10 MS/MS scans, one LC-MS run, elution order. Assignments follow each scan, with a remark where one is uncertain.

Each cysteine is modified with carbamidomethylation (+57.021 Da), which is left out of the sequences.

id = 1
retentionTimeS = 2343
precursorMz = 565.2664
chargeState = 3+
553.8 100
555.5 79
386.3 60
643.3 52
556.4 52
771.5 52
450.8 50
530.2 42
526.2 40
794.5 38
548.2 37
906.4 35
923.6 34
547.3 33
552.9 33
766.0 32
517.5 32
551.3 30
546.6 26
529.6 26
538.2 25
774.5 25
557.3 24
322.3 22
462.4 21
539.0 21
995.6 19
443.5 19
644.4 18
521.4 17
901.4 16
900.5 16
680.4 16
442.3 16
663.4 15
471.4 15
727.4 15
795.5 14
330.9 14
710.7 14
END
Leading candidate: LQCQLQENEEFQK
Confidence: very strong
Alternative assignments: none
Modified residues: only the fixed ones
Explained intensity: 43%
Order not shown by the fragments: L1-Q4, E10-F11
What each peak is:
  386.3 b6^2+
  450.8 b7^2+
  462.4 y7^2+
  526.2 y8^2+
  530.2 b4
  551.3 y4
  643.3 b5
  644.4 b5 13C
  663.4 y5-NH3
  680.4 y5
  710.7 b11^2+
  771.5 b6
  774.5 b12^2+
  794.5 y6
  795.5 y6 13C
  900.5 b7
  923.6 y7

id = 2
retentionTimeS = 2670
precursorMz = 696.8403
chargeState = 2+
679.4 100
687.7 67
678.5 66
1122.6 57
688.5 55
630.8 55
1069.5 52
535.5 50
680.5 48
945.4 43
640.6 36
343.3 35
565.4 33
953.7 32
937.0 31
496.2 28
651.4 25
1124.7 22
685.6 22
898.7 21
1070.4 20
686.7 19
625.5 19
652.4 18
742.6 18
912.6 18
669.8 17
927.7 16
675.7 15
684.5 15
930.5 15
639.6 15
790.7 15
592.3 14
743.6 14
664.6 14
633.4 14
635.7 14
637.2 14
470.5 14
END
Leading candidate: LPLPDDHDLSDR
Confidence: strong
Alternative assignments: none
Modified residues: none
Explained intensity: 24%
Order not shown by the fragments: P2-L3, P4-D6, H7-R12
What each peak is:
  535.5 y9^2+
  633.4 b6-H2O
  640.6 y11^2+
  651.4 b6
  687.7 prec-H2O^2+
  742.6 y6
  1069.5 y9
  1070.4 y9 13C

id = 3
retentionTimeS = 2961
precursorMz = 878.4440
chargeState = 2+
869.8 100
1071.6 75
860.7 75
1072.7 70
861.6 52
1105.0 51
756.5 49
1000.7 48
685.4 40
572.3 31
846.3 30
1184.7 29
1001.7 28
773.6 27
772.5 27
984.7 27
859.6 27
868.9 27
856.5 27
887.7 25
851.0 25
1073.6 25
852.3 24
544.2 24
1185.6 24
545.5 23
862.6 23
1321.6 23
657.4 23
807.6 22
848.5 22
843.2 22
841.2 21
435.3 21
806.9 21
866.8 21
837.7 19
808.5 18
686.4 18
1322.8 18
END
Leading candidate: (pyro)-QHADHLALNEEIINR
Confidence: strong
Alternative assignments: none
Modified residues: cyclisation to pyroglutamate on the N-terminus
Explained intensity: 45%
Order not shown by the fragments: Q1-D4, E10-R15
What each peak is:
  435.3 b4
  572.3 b5
  657.4 a6
  685.4 b6
  686.4 b6 13C
  756.5 b7
  773.6 y6
  869.8 prec-H2O^2+
  887.7 y7
  1000.7 y8
  1001.7 y8 13C
  1071.6 y9
  1184.7 y10
  1185.6 y10 13C
  1321.6 y11
  1322.8 y11 13C

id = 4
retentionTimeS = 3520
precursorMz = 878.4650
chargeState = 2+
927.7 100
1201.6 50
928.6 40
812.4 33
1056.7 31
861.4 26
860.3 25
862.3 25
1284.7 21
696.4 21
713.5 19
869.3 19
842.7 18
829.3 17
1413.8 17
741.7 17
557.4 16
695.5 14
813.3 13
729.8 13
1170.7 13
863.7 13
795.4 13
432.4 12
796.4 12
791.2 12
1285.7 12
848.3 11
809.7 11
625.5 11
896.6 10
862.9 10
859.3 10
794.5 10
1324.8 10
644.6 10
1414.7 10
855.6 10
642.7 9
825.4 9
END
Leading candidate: GSVVENNEPGELVATLK
Confidence: strong
Alternative assignments: none
Modified residues: none
Explained intensity: 45%
Order not shown by the fragments: G1-V4, P9-E11, L12-V13, A14-K17
What each peak is:
  432.4 y4
  644.6 y6
  812.4 b8-NH3
  813.3 b8-NH3 13C
  829.3 b8
  927.7 y9
  928.6 y9 13C
  1056.7 y10
  1170.7 y11
  1284.7 y12
  1285.7 y12 13C
  1324.8 b13
  1413.8 y13
  1414.7 y13 13C

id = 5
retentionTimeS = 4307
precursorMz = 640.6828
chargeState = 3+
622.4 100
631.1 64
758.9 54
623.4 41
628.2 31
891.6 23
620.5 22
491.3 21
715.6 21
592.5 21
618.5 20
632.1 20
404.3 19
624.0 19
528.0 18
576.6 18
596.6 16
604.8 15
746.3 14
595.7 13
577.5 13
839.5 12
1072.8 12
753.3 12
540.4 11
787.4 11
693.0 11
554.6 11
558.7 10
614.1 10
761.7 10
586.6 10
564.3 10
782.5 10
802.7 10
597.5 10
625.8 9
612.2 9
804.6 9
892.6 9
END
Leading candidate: RYLLQPIAVEVFSGDGR
Confidence: strong
Alternative assignments: none
Modified residues: none
Explained intensity: 24%
Order not shown by the fragments: R1-Q5, P6-V9, V11-F12, D15-R17
What each peak is:
  404.3 y4
  491.3 y5
  528.0 b9^2+
  592.5 b10^2+
  624.0 y12^2+
  715.6 b12^2+
  758.9 b13^2+
  787.4 b14^2+

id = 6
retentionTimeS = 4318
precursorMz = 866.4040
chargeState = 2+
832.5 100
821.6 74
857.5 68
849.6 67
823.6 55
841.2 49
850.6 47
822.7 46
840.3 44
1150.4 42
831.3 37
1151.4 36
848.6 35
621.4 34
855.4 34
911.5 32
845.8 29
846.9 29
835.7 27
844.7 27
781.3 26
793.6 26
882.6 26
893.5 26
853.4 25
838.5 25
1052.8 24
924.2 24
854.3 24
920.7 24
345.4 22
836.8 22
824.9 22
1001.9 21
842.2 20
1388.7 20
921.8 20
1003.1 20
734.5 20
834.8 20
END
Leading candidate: TAEYSEMVSLFETPK
Confidence: strong
Alternative assignments: none
Modified residues: none
Explained intensity: 25%
Order not shown by the fragments: T1-M7, F11-E12, T13-K15
What each peak is:
  345.4 y3
  621.4 y5
  734.5 y6
  821.6 y7
  822.7 y7 13C
  857.5 prec-H2O^2+
  893.5 b8-H2O
  911.5 b8
  920.7 y8

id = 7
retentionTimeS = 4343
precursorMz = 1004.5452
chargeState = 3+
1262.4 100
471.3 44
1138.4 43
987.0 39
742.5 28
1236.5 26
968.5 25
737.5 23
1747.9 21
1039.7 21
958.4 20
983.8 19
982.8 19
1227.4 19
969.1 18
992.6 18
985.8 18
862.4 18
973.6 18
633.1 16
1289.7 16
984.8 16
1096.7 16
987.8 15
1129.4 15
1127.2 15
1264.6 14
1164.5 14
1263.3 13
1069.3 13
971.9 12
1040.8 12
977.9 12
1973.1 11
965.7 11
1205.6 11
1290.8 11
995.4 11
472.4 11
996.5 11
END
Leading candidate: ELGIQPVPLQTITNENPAGPSLGTIPQAR
Confidence: strong
Alternative assignments: none
Modified residues: none
Explained intensity: 68%
Order not shown by the fragments: E1-Q5, P6-V7, P8-Q10, T11-I12, T13-N16, P17-A18, P20-L22, T24-I25, P26-R29
What each peak is:
  471.3 y4
  472.4 y4 13C
  633.1 y13^2+
  737.5 b7
  742.5 y7
  862.4 y17^2+
  958.4 b18^2+
  969.1 y19^2+
  987.0 b19^2+
  1039.7 y10
  1040.8 y10 13C
  1096.7 y11
  1129.4 y22-H2O^2+
  1138.4 y22^2+
  1164.5 b23^2+
  1205.6 b24-H2O^2+
  1227.4 y24-H2O^2+
  1236.5 y24^2+
  1262.4 b25-H2O^2+
  1289.7 b12
  1290.8 b12 13C
  1747.9 b16
  1973.1 b19

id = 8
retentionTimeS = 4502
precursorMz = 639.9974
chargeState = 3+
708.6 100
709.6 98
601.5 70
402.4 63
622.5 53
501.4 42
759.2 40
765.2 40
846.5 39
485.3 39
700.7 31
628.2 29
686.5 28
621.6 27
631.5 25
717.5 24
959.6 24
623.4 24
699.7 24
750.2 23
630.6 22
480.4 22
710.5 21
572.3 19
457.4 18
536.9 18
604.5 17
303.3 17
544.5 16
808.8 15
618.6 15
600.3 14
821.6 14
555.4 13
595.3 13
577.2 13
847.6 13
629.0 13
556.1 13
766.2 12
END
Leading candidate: EFLIDVNQLCNAVVQR
Confidence: very strong
Alternative assignments: none
Modified residues: only the fixed ones
Explained intensity: 55%
Order not shown by the fragments: E1-F2, D5-V6, Q8-L9, N11-A12, Q15-R16
What each peak is:
  303.3 y2
  402.4 y3
  480.4 y8^2+ or b8^2+
  501.4 y4
  536.9 b9^2+
  544.5 y9^2+
  555.4 y5-NH3
  600.3 b5-H2O
  601.5 y10^2+
  686.5 y6
  708.6 y12^2+
  717.5 b6
  750.2 b13-H2O^2+
  759.2 b13^2+
  765.2 y13^2+
  808.8 b14^2+
  821.6 y14^2+
  846.5 y7
  847.6 y7 13C
  959.6 y8 or b8

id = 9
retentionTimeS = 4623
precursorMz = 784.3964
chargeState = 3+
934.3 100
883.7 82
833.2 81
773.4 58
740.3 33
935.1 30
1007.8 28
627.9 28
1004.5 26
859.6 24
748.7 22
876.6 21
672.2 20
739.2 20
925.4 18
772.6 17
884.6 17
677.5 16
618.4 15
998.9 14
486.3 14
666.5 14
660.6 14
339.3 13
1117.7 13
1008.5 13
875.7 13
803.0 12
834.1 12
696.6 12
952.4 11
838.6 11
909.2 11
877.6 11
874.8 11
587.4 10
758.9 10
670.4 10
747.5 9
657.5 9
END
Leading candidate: ATDADSNQNALLVYQIVESTAK
Confidence: weak
Alternative assignments: none
What each peak is:
  657.5 b13^2+
  739.2 b14^2+
  747.5 y7
  803.0 b15^2+
  859.6 b16^2+
  875.7 y8
  909.2 b17^2+

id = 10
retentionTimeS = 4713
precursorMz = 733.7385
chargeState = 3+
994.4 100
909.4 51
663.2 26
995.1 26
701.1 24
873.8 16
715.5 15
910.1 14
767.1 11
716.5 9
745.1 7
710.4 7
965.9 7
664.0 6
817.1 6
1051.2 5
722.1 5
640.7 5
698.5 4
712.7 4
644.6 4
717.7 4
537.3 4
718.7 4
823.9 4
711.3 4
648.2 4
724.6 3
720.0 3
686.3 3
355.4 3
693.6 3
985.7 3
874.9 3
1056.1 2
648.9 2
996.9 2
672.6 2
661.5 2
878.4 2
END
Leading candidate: VLGIANVLFHLEQVEHPQR
Confidence: strong
Alternative assignments: none
Modified residues: none
Explained intensity: 58%
Order not shown by the fragments: G3-I4, N6-V7, F9-E15, H16-R19
What each peak is:
  537.3 y4
  663.2 y17^3+
  701.1 y18^3+
  710.4 y11^2+
  767.1 y12^2+
  873.8 y14^2+
  909.4 y15^2+
  994.4 y17^2+

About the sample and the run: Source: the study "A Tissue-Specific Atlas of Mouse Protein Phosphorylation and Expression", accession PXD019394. The analysed material came from Mus musculus. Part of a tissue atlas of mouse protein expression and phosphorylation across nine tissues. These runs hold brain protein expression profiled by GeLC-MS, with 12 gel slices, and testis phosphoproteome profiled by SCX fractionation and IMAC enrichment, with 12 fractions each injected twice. Experimental condition: run type: fraction series; material: brain; extract: whole proteome, in-gel tryptic digest; fraction: 1. Enzyme: trypsin. Instrument and fragmentation method: LTQ Orbitrap, CID. Low-resolution MS/MS; allow 0.5 m/z on fragment masses.